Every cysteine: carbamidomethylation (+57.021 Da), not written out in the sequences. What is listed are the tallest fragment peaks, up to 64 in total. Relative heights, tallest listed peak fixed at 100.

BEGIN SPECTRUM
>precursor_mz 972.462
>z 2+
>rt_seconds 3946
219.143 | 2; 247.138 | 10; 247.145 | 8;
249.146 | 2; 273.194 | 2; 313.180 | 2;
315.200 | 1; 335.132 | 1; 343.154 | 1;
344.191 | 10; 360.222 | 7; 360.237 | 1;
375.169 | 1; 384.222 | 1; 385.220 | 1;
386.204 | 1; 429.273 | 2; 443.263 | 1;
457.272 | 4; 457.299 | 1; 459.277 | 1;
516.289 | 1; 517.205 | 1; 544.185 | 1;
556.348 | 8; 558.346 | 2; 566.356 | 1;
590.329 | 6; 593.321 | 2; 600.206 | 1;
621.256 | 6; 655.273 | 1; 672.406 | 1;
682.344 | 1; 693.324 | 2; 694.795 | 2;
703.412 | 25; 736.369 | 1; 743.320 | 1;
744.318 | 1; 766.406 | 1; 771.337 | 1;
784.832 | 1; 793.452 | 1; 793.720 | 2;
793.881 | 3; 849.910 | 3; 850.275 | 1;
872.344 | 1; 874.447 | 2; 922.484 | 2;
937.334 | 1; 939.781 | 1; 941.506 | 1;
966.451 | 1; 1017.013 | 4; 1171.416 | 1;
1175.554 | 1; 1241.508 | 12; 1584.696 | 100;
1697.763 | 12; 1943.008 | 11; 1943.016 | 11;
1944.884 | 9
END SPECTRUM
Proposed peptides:
1. VFIPVFPGTNCEYDSAK | 0.90
Mods: only the fixed ones | Theoretical neutral mass: 1942.9135 Da | Matched intensity: 59% | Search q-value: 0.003 | Peptide ends: one end was not made by the enzyme | Order taken from the database: V1-F2, P7-N10, C11-K17
Assigned peaks: 247.145 b2; 360.222 b3; 457.272 b4; 556.348 b5; 621.256 y11²⁺; 694.795 y12²⁺; 703.412 b6; 744.318 y13²⁺; 872.344 y7; 1241.508 y11; 1584.696 y14; 1697.763 y15

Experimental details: The digesting enzyme was trypsin.